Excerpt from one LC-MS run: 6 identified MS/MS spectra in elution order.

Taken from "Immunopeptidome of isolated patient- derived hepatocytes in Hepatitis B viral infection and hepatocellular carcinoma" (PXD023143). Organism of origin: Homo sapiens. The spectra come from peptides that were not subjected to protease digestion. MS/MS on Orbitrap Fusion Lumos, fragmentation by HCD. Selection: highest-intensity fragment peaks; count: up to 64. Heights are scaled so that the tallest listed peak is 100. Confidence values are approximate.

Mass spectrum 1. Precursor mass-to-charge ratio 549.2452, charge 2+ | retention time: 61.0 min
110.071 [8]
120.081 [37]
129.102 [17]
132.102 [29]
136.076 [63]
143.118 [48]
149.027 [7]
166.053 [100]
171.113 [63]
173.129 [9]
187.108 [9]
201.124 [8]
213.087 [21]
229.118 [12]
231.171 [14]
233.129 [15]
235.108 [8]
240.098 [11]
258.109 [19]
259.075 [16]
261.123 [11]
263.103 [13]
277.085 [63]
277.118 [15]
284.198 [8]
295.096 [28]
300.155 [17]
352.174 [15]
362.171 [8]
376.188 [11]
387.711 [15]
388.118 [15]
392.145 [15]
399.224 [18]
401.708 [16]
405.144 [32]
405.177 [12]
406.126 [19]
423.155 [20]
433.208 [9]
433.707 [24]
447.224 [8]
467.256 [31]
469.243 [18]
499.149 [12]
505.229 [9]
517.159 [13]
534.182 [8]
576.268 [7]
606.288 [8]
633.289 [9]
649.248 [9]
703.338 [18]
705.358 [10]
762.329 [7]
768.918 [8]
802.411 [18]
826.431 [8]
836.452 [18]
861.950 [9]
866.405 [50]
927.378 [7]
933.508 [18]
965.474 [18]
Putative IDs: {"VALDFEQEM(ox)": 0.99}
Modifications: oxidation on M9
Formula: C47H72N10O18S
Theoretical neutral mass: 1096.4747 Da
Mass error: +1.1 ppm
Fragment matches:
110.071 [8] <unknown>
120.081 [37] <immonium F>
129.102 [17] <unknown>
132.102 [29] <unknown>
136.076 [63] <unknown>
143.118 [48] <a2>
149.027 [7] <unknown>
166.053 [100] <y1>
171.113 [63] <b2>
173.129 [9] <unknown>
187.108 [9] <unknown>
201.124 [8] <unknown>
213.087 [21] <unknown>
229.118 [12] <unknown>
231.171 [14] <unknown>
233.129 [15] <unknown>
235.108 [8] <unknown>
240.098 [11] <unknown>
258.109 [19] <unknown>
259.075 [16] <unknown>
261.123 [11] <unknown>
263.103 [13] <unknown>
277.085 [63] <y2-H2O>
277.118 [15] <unknown>
284.198 [8] <b3>
295.096 [28] <y2>
300.155 [17] <internal ALD>
352.174 [15] <unknown>
362.171 [8] <unknown>
376.188 [11] <internal LDF>
387.711 [15] <unknown>
388.118 [15] <unknown>
392.145 [15] <internal DFE>
399.224 [18] <b4>
401.708 [16] <unknown>
405.144 [32] <y3-H2O>
405.177 [12] <internal FEQ>
406.126 [19] <y3-NH3>
423.155 [20] <y3>
433.208 [9] <unknown>
433.707 [24] <unknown>
447.224 [8] <internal ALDF>
467.256 [31] <unknown>
469.243 [18] <unknown>
499.149 [12] <unknown>
505.229 [9] <internal LDFE>
517.159 [13] <unknown>
534.182 [8] <y4-H2O>
576.268 [7] <unknown>
606.288 [8] <unknown>
633.289 [9] <unknown>
649.248 [9] <unknown>
703.338 [18] <unknown>
705.358 [10] <unknown>
762.329 [7] <unknown>
768.918 [8] <unknown>
802.411 [18] <unknown>
826.431 [8] <unknown>
836.452 [18] <unknown>
861.950 [9] <unknown>
866.405 [50] <unknown>
927.378 [7] <y7>
933.508 [18] <unknown>
965.474 [18] <unknown>
Probable second peptide in the scan: YPSKQFDVL (2+, m/z 548.79): y1 132.10, y2 231.17, b2 261.12, y7 836.45, b7 866.41, y8 933.51, b8 965.47

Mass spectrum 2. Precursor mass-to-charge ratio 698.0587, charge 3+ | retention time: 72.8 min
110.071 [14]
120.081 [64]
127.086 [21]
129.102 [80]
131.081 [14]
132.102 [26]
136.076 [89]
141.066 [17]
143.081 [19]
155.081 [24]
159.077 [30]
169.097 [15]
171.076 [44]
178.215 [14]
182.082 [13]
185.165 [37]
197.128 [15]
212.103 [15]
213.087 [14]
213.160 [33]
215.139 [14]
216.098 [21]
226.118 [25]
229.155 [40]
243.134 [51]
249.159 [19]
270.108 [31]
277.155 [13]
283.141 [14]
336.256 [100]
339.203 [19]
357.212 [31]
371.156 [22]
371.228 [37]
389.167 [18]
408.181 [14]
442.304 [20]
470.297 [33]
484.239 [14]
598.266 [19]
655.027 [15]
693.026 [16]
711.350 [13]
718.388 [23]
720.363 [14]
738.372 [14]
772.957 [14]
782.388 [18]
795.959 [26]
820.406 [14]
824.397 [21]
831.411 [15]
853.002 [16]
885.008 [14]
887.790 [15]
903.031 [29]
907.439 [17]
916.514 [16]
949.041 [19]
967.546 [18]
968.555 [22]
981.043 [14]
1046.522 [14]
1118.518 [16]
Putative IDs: {"GTETIIDKSKAVKTVLM(ox)EL": 0.90}
Modifications: oxidation on M17
Formula: C91H162N22O31S
Theoretical neutral mass: 2091.1497 Da
Mass error: +2.2 ppm
Protein's organism: Homo sapiens
Fragment matches:
110.071 [14] <unknown>
120.081 [64] <unknown>
127.086 [21] <unknown>
129.102 [80] <unknown>
131.081 [14] <a2>
132.102 [26] <y1>
136.076 [89] <unknown>
141.066 [17] <b2-H2O>
143.081 [19] <unknown>
155.081 [24] <unknown>
159.077 [30] <b2>
169.097 [15] <unknown>
171.076 [44] <unknown>
178.215 [14] <unknown>
182.082 [13] <unknown>
185.165 [37] <unknown>
197.128 [15] <unknown>
212.103 [15] <unknown>
213.087 [14] <unknown>
213.160 [33] <unknown>
215.139 [14] <unknown>
216.098 [21] <unknown>
226.118 [25] <unknown>
229.155 [40] <unknown>
243.134 [51] <y2-H2O>
249.159 [19] <unknown>
270.108 [31] <b3-H2O>
277.155 [13] <unknown>
283.141 [14] <unknown>
336.256 [100] <unknown>
339.203 [19] <unknown>
357.212 [31] <internal IDK>
371.156 [22] <b4-H2O>
371.228 [37] <unknown>
389.167 [18] <b4>
408.181 [14] <y3>
442.304 [20] <internal KTVL>
470.297 [33] <internal IIDK>
484.239 [14] <b5-H2O>
598.266 [19] <unknown>
655.027 [15] <unknown>
693.026 [16] <unknown>
711.350 [13] <unknown>
718.388 [23] <unknown>
720.363 [14] <unknown>
738.372 [14] <unknown>
772.957 [14] <unknown>
782.388 [18] <unknown>
795.959 [26] <y14++>
820.406 [14] <unknown>
824.397 [21] <unknown>
831.411 [15] <unknown>
853.002 [16] <unknown>
885.008 [14] <unknown>
887.790 [15] <unknown>
903.031 [29] <y16++>
907.439 [17] <unknown>
916.514 [16] <b17++>
949.041 [19] <unknown>
967.546 [18] <y17++>
968.555 [22] <unknown>
981.043 [14] <b18++>
1046.522 [14] <unknown>
1118.518 [16] <unknown>

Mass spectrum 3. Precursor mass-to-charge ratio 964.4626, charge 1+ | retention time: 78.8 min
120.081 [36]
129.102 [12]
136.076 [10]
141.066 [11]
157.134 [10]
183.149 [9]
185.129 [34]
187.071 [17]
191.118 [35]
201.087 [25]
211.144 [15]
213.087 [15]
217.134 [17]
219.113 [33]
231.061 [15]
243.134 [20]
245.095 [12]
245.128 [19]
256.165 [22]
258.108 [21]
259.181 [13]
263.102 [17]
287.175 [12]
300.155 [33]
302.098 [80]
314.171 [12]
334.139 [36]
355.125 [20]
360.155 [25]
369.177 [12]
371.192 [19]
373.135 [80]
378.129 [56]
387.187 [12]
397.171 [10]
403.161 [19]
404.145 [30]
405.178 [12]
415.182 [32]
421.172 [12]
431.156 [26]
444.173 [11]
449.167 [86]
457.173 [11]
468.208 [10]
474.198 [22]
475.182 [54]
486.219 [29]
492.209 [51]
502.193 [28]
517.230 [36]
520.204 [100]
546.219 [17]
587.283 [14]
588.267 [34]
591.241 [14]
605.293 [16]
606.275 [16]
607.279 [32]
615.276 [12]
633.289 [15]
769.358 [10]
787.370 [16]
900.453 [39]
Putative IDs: {"AFDDAIAEL": 0.85}
Modifications: none
Formula: C43H65N9O16
Theoretical neutral mass: 963.4549 Da
Mass error: +0.4 ppm
Fragment matches:
120.081 [36] <immonium F>
129.102 [12] <unknown>
136.076 [10] <unknown>
141.066 [11] <unknown>
157.134 [10] <unknown>
183.149 [9] <unknown>
185.129 [34] <unknown>
187.071 [17] <unknown>
191.118 [35] <a2>
201.087 [25] <unknown>
211.144 [15] <unknown>
213.087 [15] <unknown>
217.134 [17] <unknown>
219.113 [33] <b2>
231.061 [15] <unknown>
243.134 [20] <y2-H2O>
245.095 [12] <unknown>
245.128 [19] <unknown>
256.165 [22] <internal AIA>
258.108 [21] <unknown>
259.181 [13] <unknown>
263.102 [17] <unknown>
287.175 [12] <unknown>
300.155 [33] <internal DAI>
302.098 [80] <internal DDA>
314.171 [12] <y3-H2O>
334.139 [36] <b3>
355.125 [20] <unknown>
360.155 [25] <unknown>
369.177 [12] <unknown>
371.192 [19] <internal DAIA>
373.135 [80] <unknown>
378.129 [56] <internal FDD>
387.187 [12] <unknown>
397.171 [10] <unknown>
403.161 [19] <unknown>
404.145 [30] <unknown>
405.178 [12] <unknown>
415.182 [32] <internal DDAI>
421.172 [12] <a4>
431.156 [26] <b4-H2O>
444.173 [11] <unknown>
449.167 [86] <b4>
457.173 [11] <unknown>
468.208 [10] <unknown>
474.198 [22] <unknown>
475.182 [54] <unknown>
486.219 [29] <unknown>
492.209 [51] <a5>
502.193 [28] <b5-H2O>
517.230 [36] <unknown>
520.204 [100] <b5>
546.219 [17] <unknown>
587.283 [14] <unknown>
588.267 [34] <unknown>
591.241 [14] <unknown>
605.293 [16] <a6>
606.275 [16] <unknown>
607.279 [32] <unknown>
615.276 [12] <b6-H2O>
633.289 [15] <b6>
769.358 [10] <unknown>
787.370 [16] <unknown>
900.453 [39] <unknown>

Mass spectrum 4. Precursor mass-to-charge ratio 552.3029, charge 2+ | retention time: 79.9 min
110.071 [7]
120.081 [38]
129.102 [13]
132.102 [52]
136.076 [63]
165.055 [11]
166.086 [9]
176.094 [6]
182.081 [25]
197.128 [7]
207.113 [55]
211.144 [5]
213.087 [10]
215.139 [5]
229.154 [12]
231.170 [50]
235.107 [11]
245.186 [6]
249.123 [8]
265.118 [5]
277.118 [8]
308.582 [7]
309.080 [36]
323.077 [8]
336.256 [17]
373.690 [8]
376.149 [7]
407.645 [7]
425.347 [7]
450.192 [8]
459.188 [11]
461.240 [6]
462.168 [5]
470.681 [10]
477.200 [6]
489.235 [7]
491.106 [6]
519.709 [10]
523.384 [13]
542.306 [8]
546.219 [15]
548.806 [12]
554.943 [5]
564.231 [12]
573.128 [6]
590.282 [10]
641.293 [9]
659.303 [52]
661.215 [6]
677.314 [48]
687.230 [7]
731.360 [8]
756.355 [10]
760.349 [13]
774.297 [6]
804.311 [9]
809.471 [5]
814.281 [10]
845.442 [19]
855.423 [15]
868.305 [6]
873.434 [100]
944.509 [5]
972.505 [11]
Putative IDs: {"LPDYTSPVVL": 0.98}
Modifications: none
Formula: C52H82N10O16
Theoretical neutral mass: 1102.5910 Da
Mass error: +0.2 ppm
Protein's organism: Homo sapiens
Fragment matches:
110.071 [7] <unknown>
120.081 [38] <unknown>
129.102 [13] <unknown>
132.102 [52] <y1>
136.076 [63] <immonium Y>
165.055 [11] <unknown>
166.086 [9] <unknown>
176.094 [6] <unknown>
182.081 [25] <unknown>
197.128 [7] <internal PV>
207.113 [55] <unknown>
211.144 [5] <b2>
213.087 [10] <internal PD>
215.139 [5] <unknown>
229.154 [12] <unknown>
231.170 [50] <y2>
235.107 [11] <unknown>
245.186 [6] <unknown>
249.123 [8] <unknown>
265.118 [5] <internal YT>
277.118 [8] <unknown>
308.582 [7] <unknown>
309.080 [36] <unknown>
323.077 [8] <unknown>
336.256 [17] <unknown>
373.690 [8] <unknown>
376.149 [7] <internal PDY>
407.645 [7] <unknown>
425.347 [7] <unknown>
450.192 [8] <unknown>
459.188 [11] <unknown>
461.240 [6] <a4>
462.168 [5] <unknown>
470.681 [10] <unknown>
477.200 [6] <internal PDYT>
489.235 [7] <b4>
491.106 [6] <unknown>
519.709 [10] <unknown>
523.384 [13] <unknown>
542.306 [8] <unknown>
546.219 [15] <unknown>
548.806 [12] <unknown>
554.943 [5] <unknown>
564.231 [12] <internal PDYTS>
573.128 [6] <unknown>
590.282 [10] <b5>
641.293 [9] <unknown>
659.303 [52] <b6-H2O>
661.215 [6] <unknown>
677.314 [48] <b6>
687.230 [7] <unknown>
731.360 [8] <unknown>
756.355 [10] <b7-H2O>
760.349 [13] <unknown>
774.297 [6] <unknown>
804.311 [9] <unknown>
809.471 [5] <unknown>
814.281 [10] <unknown>
845.442 [19] <a8>
855.423 [15] <b8-H2O>
868.305 [6] <unknown>
873.434 [100] <b8>
944.509 [5] <a9>
972.505 [11] <b9>

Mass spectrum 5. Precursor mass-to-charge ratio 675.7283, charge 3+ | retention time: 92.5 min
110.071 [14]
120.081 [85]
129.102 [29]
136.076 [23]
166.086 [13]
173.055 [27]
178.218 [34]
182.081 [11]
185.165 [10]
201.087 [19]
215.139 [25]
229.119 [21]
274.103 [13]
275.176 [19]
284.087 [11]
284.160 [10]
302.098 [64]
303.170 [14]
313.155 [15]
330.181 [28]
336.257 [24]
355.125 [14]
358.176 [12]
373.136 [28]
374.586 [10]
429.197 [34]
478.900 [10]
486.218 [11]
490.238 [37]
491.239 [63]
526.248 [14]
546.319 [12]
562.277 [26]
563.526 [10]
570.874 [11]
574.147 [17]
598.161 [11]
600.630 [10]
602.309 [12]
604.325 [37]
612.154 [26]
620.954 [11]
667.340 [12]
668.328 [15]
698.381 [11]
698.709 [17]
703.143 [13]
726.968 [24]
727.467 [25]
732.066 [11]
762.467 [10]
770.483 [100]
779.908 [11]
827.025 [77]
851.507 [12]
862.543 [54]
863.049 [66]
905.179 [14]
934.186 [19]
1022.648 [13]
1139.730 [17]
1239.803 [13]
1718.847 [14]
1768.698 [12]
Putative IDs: {"DGEALSTLVLNRLKVGLQV": 0.90}
Modifications: none
Formula: C89H157N25O28
Theoretical neutral mass: 2024.1630 Da
Mass error: +0.0 ppm
Protein's organism: Homo sapiens
Fragment matches:
110.071 [14] <unknown>
120.081 [85] <unknown>
129.102 [29] <unknown>
136.076 [23] <unknown>
166.086 [13] <unknown>
173.055 [27] <b2>
178.218 [34] <unknown>
182.081 [11] <unknown>
185.165 [10] <unknown>
201.087 [19] <unknown>
215.139 [25] <unknown>
229.119 [21] <y2-NH3>
274.103 [13] <a3>
275.176 [19] <unknown>
284.087 [11] <b3-H2O>
284.160 [10] <unknown>
302.098 [64] <b3>
303.170 [14] <unknown>
313.155 [15] <unknown>
330.181 [28] <unknown>
336.257 [24] <unknown>
355.125 [14] <b4-H2O>
358.176 [12] <unknown>
373.136 [28] <b4>
374.586 [10] <unknown>
429.197 [34] <unknown>
478.900 [10] <unknown>
486.218 [11] <b5>
490.238 [37] <unknown>
491.239 [63] <unknown>
526.248 [14] <unknown>
546.319 [12] <unknown>
562.277 [26] <unknown>
563.526 [10] <unknown>
570.874 [11] <unknown>
574.147 [17] <unknown>
598.161 [11] <unknown>
600.630 [10] <unknown>
602.309 [12] <unknown>
604.325 [37] <unknown>
612.154 [26] <unknown>
620.954 [11] <unknown>
667.340 [12] <unknown>
668.328 [15] <unknown>
698.381 [11] <unknown>
698.709 [17] <unknown>
703.143 [13] <unknown>
726.968 [24] <y13++>
727.467 [25] <y13++ iso1>
732.066 [11] <unknown>
762.467 [10] <unknown>
770.483 [100] <y14++>
779.908 [11] <unknown>
827.025 [77] <y15++>
851.507 [12] <unknown>
862.543 [54] <y16++>
863.049 [66] <y16++ iso1>
905.179 [14] <unknown>
934.186 [19] <unknown>
1022.648 [13] <unknown>
1139.730 [17] <y10>
1239.803 [13] <unknown>
1718.847 [14] <unknown>
1768.698 [12] <unknown>

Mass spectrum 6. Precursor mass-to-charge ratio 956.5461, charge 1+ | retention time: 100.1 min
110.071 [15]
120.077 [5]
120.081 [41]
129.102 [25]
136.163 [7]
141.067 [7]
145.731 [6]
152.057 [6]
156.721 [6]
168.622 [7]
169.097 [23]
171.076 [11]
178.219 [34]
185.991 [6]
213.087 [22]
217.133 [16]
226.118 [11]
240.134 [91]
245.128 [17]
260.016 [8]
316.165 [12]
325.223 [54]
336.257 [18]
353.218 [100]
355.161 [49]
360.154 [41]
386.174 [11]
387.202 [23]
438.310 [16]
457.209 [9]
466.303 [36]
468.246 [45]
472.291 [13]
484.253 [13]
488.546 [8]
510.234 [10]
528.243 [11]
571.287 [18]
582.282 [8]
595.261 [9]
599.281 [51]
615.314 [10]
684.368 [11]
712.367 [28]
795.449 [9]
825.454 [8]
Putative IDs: {"DPFPAAIIL": 0.90}
Modifications: none
Formula: C47H73N9O12
Theoretical neutral mass: 955.5379 Da
Mass error: +1.0 ppm
Protein's organism: Homo sapiens
Fragment matches:
110.071 [15] <unknown>
120.077 [5] <unknown>
120.081 [41] <immonium F>
129.102 [25] <unknown>
136.163 [7] <unknown>
141.067 [7] <unknown>
145.731 [6] <unknown>
152.057 [6] <unknown>
156.721 [6] <unknown>
168.622 [7] <unknown>
169.097 [23] <unknown>
171.076 [11] <unknown>
178.219 [34] <unknown>
185.991 [6] <unknown>
213.087 [22] <b2>
217.133 [16] <unknown>
226.118 [11] <unknown>
240.134 [91] <internal PAA>
245.128 [17] <unknown>
260.016 [8] <unknown>
316.165 [12] <internal FPA>
325.223 [54] <unknown>
336.257 [18] <unknown>
353.218 [100] <internal PAAI>
355.161 [49] <unknown>
360.154 [41] <b3>
386.174 [11] <unknown>
387.202 [23] <internal FPAA>
438.310 [16] <unknown>
457.209 [9] <b4>
466.303 [36] <internal PAAII>
468.246 [45] <unknown>
472.291 [13] <unknown>
484.253 [13] <internal PFPAA>
488.546 [8] <unknown>
510.234 [10] <b5-H2O>
528.243 [11] <b5>
571.287 [18] <a6>
582.282 [8] <unknown>
595.261 [9] <unknown>
599.281 [51] <b6>
615.314 [10] <unknown>
684.368 [11] <a7>
712.367 [28] <b7>
795.449 [9] <unknown>
825.454 [8] <b8>